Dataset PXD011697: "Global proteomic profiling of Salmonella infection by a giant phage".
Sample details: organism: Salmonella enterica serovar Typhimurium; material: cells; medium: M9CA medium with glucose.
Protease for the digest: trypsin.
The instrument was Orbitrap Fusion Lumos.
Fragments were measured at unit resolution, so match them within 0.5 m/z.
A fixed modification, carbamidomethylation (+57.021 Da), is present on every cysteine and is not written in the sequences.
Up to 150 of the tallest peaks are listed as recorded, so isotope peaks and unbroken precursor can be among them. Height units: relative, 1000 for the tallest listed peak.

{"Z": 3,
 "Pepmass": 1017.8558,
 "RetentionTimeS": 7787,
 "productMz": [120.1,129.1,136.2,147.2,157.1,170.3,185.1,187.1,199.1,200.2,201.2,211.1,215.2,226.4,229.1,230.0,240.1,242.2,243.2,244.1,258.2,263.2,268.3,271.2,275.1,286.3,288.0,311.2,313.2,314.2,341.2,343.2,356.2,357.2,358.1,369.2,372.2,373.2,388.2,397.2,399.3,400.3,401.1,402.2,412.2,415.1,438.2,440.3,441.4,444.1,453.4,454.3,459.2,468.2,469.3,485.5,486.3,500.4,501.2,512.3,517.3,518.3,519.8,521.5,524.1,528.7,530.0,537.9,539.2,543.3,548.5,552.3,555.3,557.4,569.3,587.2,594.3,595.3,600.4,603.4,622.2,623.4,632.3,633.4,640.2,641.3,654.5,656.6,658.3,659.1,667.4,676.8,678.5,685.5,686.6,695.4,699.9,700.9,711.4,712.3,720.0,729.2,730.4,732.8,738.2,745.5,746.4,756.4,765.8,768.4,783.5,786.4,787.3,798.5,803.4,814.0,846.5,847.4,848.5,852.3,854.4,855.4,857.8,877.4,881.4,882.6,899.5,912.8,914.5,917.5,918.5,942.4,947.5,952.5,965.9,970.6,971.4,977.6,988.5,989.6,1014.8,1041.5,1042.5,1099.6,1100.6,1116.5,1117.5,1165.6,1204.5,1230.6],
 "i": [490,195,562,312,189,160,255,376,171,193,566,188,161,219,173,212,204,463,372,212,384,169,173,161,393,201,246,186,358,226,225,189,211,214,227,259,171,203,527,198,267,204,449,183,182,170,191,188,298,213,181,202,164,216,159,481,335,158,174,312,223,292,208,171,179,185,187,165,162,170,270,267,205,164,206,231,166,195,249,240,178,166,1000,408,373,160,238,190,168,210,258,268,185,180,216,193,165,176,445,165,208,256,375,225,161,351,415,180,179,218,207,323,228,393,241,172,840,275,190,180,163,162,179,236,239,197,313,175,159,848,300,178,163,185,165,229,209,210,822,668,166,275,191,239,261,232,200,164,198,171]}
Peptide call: EVGEATAAGLAAYFGTLEALQAATIDELQK, probability 99%
Modifications: none | Calculated monoisotopic mass: 3050.5448 Da | Mass error: +0.2 ppm | Explained intensity: 36% | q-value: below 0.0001 | Observed mass: 3050.546 Da
Annotation:
120.1 imm F
129.1 y1-H2O+
136.2 imm Y
147.2 y1+
201.2 a2+
211.1 b2-H2O+
229.1 b2+
258.2 a3+
275.1 y2+
388.2 y3+
397.2 b4-H2O+
415.1 b4+
468.2 b5-H2O+
486.3 b5+
517.3 y4+
569.3 b6-H2O+
632.3 y5+
633.4 y5+ iso1
658.3 b7+
711.4 b8-H2O+
712.3 b8-H2O+ iso1
745.5 y6+
746.4 b16-H2O++
768.4 b9-H2O+
786.4 b9+
846.5 y7+
847.4 y7+ iso1
881.4 b10-H2O+
899.5 b10+
917.5 y8+
918.5 y8+ iso1
952.5 b11-H2O+
970.6 b11+ or y9-H2O+
988.5 y9+
1041.5 b12+ or y19++
1099.6 y10-NH3+
1116.5 y10+
1117.5 y10+ iso1